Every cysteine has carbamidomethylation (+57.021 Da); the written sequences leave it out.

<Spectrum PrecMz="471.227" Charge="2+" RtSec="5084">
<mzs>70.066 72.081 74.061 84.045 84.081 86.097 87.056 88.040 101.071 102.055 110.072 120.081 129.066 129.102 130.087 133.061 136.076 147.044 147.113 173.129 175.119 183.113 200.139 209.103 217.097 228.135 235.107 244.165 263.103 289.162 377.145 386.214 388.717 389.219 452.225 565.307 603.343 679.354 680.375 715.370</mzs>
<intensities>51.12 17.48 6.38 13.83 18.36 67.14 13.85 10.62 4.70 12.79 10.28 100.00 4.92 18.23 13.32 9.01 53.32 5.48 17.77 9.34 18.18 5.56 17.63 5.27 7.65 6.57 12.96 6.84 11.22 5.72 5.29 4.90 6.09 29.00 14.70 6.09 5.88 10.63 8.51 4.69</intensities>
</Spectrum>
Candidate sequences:
1. FDNLYNR, firm
Modified residues: none
Elemental formula: C42H60N12O13
Theoretical neutral mass: 940.4403 Da
Bonds covered: 5 of 6
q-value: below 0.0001
Residues the ladder does not order: F1-D2
Interpreted peaks:
y1	175.119
y2	289.162
y3	452.225
y4	565.307
y5	679.354
b2	263.103
b3	377.145
a2	235.107
internal-NL-CO	200.139
internal-NL	228.135
imm. L/I	86.097
imm. N	87.056
imm. D	88.040
imm. F	120.081
imm. Y	136.076

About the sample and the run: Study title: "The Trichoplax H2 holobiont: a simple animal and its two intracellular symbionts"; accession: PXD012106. The sample under study is from Trichoplax sp. H2. Digestion protease: trypsin. MS instrument: Q Exactive | fragmentation: HCD.